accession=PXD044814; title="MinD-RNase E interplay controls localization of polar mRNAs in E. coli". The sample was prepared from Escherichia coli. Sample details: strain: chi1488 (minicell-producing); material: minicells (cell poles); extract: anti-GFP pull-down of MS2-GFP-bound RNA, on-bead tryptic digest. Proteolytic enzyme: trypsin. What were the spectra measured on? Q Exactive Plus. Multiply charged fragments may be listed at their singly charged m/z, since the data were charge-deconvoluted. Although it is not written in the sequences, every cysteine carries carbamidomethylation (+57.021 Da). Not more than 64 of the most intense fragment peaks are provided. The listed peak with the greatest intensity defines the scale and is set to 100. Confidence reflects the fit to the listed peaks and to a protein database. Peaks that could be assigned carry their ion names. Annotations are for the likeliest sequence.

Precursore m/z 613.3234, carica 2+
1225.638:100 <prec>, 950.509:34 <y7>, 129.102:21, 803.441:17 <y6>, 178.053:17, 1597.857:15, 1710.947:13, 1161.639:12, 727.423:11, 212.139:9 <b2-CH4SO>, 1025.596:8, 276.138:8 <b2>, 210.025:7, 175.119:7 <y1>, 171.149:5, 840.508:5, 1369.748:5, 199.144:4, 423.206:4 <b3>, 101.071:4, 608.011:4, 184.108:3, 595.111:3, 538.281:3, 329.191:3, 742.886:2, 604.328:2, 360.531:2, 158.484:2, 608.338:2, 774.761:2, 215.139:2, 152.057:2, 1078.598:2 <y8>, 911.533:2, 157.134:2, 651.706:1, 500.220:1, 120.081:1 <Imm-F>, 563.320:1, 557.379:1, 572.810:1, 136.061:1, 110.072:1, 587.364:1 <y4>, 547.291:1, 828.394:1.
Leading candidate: M(+15.99)KFSELWLR, 99%
Formula: C57H88N14O14S | Precursor error: -0.2 ppm | Explained intensity: 51% | Cleavages seen: 5 of 8 | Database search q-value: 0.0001 | Precursor neutral mass: 1224.632 Da | Stretches of unproven order: S4-E5, L6-L8